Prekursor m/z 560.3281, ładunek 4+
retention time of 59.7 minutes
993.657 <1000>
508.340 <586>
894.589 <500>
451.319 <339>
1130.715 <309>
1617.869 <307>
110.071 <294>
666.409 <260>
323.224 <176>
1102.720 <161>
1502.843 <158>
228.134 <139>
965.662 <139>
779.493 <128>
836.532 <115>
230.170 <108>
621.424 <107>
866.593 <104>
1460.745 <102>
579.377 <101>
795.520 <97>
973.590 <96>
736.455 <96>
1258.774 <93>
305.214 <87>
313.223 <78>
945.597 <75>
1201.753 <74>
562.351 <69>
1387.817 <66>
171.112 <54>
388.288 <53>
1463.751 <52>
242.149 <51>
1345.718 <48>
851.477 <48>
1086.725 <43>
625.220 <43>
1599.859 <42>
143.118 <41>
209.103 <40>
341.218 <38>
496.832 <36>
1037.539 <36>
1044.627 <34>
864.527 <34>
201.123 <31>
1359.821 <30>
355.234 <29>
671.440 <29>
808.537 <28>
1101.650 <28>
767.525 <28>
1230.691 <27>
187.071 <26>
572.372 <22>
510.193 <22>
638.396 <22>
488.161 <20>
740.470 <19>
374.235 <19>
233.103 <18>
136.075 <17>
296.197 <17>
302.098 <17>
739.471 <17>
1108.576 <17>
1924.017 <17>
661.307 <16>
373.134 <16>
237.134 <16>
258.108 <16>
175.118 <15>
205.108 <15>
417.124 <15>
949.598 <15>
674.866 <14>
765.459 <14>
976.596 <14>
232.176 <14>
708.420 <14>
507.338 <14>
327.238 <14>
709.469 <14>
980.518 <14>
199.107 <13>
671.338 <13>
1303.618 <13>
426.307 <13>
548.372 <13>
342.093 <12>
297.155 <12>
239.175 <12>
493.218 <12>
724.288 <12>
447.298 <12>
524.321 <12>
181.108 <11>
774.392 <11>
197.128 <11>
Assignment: no reliable match
Precursor neutral mass: 2237.283 Da

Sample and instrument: Organism: Mus musculus. The sample: material: chondrocytes; extract: total protein (unenriched); fraction: 11. The digestion used trypsin. The instrument in this experiment was Orbitrap Fusion Lumos.